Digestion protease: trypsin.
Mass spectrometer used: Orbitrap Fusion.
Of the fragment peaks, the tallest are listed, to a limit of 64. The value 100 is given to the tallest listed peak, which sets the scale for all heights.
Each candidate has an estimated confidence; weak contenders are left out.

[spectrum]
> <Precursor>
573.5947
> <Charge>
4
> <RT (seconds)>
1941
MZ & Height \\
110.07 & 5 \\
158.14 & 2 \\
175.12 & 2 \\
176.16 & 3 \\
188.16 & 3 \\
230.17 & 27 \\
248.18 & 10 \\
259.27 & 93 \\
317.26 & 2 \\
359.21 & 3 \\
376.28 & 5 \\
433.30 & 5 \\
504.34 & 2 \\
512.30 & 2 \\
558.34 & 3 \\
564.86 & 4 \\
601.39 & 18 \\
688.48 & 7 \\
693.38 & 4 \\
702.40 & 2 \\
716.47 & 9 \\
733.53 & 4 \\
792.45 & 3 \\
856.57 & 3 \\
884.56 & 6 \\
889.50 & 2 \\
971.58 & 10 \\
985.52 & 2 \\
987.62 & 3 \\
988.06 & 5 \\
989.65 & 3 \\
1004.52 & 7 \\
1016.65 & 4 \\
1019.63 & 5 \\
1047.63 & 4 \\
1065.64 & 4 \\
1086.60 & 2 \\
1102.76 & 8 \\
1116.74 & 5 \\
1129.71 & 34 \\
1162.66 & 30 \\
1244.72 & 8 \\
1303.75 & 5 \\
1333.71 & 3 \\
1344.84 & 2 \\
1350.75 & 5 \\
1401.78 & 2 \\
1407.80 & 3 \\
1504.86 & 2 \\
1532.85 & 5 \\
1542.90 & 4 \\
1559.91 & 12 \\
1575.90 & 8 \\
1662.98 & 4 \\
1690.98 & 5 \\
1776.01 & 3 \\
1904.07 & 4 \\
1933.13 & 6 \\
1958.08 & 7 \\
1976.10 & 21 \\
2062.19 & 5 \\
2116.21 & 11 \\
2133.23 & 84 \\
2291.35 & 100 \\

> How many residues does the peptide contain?
Length: 13 residues.

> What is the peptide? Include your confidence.
(+229.16)-EK(+229.16)PAYN(+0.98)GNK(+229.16)PAGK(+229.16)
Certainty: 99%

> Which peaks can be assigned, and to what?
230.17 → intact tag
359.21 → b1+
376.28 → y1+
433.30 → y2+
504.34 → y3+
601.39 → y4+
688.48 → a2+
716.47 → b2+
856.57 → a4+
884.56 → b4+
1019.63 → a5+
1047.63 → b5+
1129.71 → y7+
1162.66 → b6+
1333.71 → b8+
1407.80 → y9+
1575.90 → y11+
1662.98 → a9+
1690.98 → b9+
2291.35 → parent+

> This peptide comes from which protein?
Cell division protein SepF (sepF, O31728), residues 37 to 49.

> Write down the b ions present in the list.
b1, b2, b4, b5, b6, b8 and b9.

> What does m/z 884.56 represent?
m/z 884.56 is assigned as b4+, that is, the first 4 residues (EKPA), charge 1+.

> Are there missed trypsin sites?
None present.